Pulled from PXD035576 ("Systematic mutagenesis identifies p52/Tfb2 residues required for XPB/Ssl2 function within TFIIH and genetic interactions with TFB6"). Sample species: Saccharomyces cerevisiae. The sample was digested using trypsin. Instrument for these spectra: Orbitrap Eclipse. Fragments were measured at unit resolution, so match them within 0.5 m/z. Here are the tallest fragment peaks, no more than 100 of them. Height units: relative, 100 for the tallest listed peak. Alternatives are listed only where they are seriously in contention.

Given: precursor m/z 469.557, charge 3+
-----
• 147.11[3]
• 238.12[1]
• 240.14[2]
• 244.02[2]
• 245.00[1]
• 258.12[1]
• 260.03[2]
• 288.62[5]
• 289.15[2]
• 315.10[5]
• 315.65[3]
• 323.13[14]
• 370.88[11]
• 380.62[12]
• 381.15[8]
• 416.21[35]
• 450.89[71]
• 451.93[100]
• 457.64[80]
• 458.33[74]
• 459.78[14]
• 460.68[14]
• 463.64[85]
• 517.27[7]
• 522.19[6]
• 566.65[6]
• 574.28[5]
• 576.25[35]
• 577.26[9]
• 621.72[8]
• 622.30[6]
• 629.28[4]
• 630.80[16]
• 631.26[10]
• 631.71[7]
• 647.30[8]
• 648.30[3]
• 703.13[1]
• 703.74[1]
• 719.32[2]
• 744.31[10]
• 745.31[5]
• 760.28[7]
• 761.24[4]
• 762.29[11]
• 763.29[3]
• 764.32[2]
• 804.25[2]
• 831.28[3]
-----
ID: KMQEQDATEAQK
Match confidence: 99%
Modifications: none
Formula: C56H95N17O23S
Calculated mass: 1405.6507 Da
Matched intensity: 53%
Backbone bonds with an ion: 7 of 11
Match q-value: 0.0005
From protein: rRNA-processing protein EBP2 (EBP2, P36049)
Location: 90-101
Precursor neutral mass: 1405.649 Da
Stretches of unproven order: K1-M2, Q3-E4, T8-A10
Identified fragments: 463.64 [parent-H2O³⁺]; 457.64 [b8-H2O²⁺]; 576.25 [y5]; 416.21 [b7²⁺]; 630.80 [b11²⁺ or y11-H2O²⁺]; 323.13 [b5²⁺]; 380.62 [b6²⁺]; 762.29 [y7]; 744.31 [y7-H2O]; 577.26 [y5 13C]; 621.72 [b11-H2O²⁺]; 647.30 [y6]; 760.28 [b6]; 517.27 [b4]; 522.19 [b9-H2O²⁺]; 566.65 [b10²⁺]; 315.10 [y6-H2O²⁺]; 574.28 [y10²⁺]; 288.62 [y5²⁺]; 761.24 [b6 13C]; 629.28 [y6-H2O]; 763.29 [y7 13C]; 648.30 [y6 13C]; 147.11 [y1]; 831.28 [b7]; 260.03 [b2]